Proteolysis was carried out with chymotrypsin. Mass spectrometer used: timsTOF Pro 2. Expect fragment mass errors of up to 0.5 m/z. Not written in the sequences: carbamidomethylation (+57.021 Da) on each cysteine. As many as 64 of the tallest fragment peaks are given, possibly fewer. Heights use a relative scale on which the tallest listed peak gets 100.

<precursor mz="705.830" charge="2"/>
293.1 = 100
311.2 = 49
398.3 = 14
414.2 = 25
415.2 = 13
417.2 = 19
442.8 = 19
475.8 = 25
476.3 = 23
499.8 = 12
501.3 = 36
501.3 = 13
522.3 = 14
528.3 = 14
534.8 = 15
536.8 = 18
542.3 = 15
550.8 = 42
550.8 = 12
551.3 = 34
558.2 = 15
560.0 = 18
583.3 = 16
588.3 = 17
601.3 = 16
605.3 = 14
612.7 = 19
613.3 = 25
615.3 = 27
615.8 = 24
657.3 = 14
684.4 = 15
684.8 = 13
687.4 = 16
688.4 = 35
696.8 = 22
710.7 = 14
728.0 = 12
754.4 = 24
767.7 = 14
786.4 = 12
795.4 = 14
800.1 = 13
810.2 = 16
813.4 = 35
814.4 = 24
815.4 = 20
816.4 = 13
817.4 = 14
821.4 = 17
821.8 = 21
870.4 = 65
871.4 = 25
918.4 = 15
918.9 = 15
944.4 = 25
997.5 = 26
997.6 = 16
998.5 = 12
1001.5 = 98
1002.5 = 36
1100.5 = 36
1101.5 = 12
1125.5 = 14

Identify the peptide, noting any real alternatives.
- ADVQKDGVGMVEY	almost certain

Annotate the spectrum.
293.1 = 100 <y2-H2O>
311.2 = 49 <y2>
398.3 = 14 <none>
414.2 = 25 <b4>
415.2 = 13 <none>
417.2 = 19 <none>
442.8 = 19 <none>
475.8 = 25 <none>
476.3 = 23 <none>
499.8 = 12 <none>
501.3 = 36 <b10 2+>
501.3 = 13 <none>
522.3 = 14 <none>
528.3 = 14 <none>
534.8 = 15 <none>
536.8 = 18 <none>
542.3 = 15 <b5>
550.8 = 42 <b11 2+>
550.8 = 12 <none>
551.3 = 34 <none>
558.2 = 15 <none>
560.0 = 18 <none>
583.3 = 16 <none>
588.3 = 17 <none>
601.3 = 16 <none>
605.3 = 14 <none>
612.7 = 19 <none>
613.3 = 25 <none>
615.3 = 27 <none>
615.8 = 24 <none>
657.3 = 14 <b6>
684.4 = 15 <none>
684.8 = 13 <none>
687.4 = 16 <none>
688.4 = 35 <none>
696.8 = 22 <precursor-H2O 2+>
710.7 = 14 <none>
728.0 = 12 <none>
754.4 = 24 <y7>
767.7 = 14 <none>
786.4 = 12 <none>
795.4 = 14 <b8-H2O>
800.1 = 13 <none>
810.2 = 16 <none>
813.4 = 35 <b8>
814.4 = 24 <none>
815.4 = 20 <none>
816.4 = 13 <none>
817.4 = 14 <none>
821.4 = 17 <none>
821.8 = 21 <none>
870.4 = 65 <b9>
871.4 = 25 <b9 13C>
918.4 = 15 <none>
918.9 = 15 <none>
944.4 = 25 <none>
997.5 = 26 <y9>
997.6 = 16 <none>
998.5 = 12 <none>
1001.5 = 98 <b10>
1002.5 = 36 <b10 13C>
1100.5 = 36 <b11>
1101.5 = 12 <b11 13C>
1125.5 = 14 <y10>

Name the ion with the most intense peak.
Ion y2-H2O is the peak at m/z 293.1: the last 2 residues (EY), charge 1+ after loss of water.

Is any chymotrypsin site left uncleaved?
None.